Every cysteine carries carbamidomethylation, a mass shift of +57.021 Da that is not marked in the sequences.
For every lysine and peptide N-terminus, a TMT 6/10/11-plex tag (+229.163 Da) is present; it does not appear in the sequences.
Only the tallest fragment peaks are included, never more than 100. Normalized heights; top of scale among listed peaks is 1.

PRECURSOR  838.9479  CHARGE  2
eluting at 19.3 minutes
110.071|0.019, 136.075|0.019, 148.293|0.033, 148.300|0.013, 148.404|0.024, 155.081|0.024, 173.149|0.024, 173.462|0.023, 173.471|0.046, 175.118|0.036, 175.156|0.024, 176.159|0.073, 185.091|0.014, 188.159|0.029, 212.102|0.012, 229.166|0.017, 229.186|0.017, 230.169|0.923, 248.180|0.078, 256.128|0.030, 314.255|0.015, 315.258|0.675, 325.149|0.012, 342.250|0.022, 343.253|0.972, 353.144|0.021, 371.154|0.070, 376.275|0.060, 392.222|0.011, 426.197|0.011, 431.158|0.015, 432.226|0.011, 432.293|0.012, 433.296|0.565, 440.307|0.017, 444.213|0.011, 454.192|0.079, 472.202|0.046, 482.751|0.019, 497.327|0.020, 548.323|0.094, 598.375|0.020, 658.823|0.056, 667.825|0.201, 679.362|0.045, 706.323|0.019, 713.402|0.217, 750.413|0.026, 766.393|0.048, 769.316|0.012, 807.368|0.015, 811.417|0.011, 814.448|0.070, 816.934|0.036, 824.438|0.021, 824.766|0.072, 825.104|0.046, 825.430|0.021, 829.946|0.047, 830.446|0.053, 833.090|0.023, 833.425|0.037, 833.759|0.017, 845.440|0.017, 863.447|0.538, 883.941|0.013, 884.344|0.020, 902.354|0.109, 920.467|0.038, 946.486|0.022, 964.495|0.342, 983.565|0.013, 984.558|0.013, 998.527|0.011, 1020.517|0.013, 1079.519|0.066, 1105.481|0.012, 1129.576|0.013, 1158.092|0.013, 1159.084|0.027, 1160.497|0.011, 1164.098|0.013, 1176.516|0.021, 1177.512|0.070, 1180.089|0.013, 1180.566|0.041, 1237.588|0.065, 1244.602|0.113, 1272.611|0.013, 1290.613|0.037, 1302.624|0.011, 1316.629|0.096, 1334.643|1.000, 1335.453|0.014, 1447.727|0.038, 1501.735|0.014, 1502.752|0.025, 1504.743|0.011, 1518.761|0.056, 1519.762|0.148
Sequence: IPGTDTPSMDGK
Assignment confidence: 99%
Modifications: only the fixed ones
Calculated mass: 1675.8857 Da
Intensity explained: 79%
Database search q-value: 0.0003
Neutral mass: 1675.881 Da
Fragment ions: 155.08 -> internal PG; 185.09 -> internal PS; 230.17 -> tag ion; 256.13 -> internal PGT; 315.26 -> a1; 343.25 -> b1; 371.15 -> internal PGTD; 376.28 -> y1; 431.16 -> internal PSMD; 432.23 -> y6^2+; 433.30 -> y2; 440.31 -> b2; 472.20 -> internal PGTDT; 482.75 -> y7^2+; 497.33 -> b3; 548.32 -> y3; 598.38 -> b4; 658.82 -> y11-H2O^2+; 667.83 -> y11^2+; 679.36 -> y4; 713.40 -> b5; 766.39 -> y5; 814.45 -> b6; 829.95 -> p-H2O^2+; 830.45 -> p-H2O^2+ isotope; 845.44 -> y6-H2O; 863.45 -> y6; 946.49 -> y7-H2O; 964.50 -> y7; 998.53 -> b8; 1079.52 -> y8; 1129.58 -> b9; 1180.57 -> y9; 1237.59 -> y10; 1244.60 -> b10; 1316.63 -> y11-H2O; 1334.64 -> y11

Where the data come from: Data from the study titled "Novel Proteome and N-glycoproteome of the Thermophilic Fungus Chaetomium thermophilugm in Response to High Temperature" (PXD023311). Sample source (organism): Thermochaetoides thermophila. Sample conditions: strain: CGMCC 3.17990; material: mycelium; medium: CCM medium; time: 3 days growth; temperature: 30, 50 and 55 °C mixed in one TMT set; fraction: 17. Proteins were digested with trypsin. MS/MS on Q Exactive Plus, fragmentation by HCD.